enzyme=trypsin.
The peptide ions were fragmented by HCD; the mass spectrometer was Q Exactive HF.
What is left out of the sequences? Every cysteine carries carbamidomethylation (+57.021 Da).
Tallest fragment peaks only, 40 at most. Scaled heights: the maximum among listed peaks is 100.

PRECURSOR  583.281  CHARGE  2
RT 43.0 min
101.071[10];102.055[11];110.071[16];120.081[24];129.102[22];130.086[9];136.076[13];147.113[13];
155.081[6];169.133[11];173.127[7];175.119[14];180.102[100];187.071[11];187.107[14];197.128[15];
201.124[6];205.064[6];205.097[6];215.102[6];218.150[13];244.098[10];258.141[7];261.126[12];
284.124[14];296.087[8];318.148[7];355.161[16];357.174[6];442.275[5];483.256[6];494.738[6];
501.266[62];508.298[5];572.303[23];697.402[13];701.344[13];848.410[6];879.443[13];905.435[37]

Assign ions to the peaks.
y1 147.113
y2 218.150
y5 501.266
y6 572.303
y7 701.344
y8 848.410
y9 905.435
b2 261.126
b3 318.148
y1-H2O 129.102
y1-NH3 130.086
y2-NH3 201.124
y5-H2O 483.256
b2-CH4SO 197.128
internal PGE 284.124
internal EAPG 355.161
imm E 102.055
imm F 120.081

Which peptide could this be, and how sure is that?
{"LM(+15.99)GFEAPGEAK": "99%"}

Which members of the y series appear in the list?
y1, y2, y5, y6, y7, y8 and y9.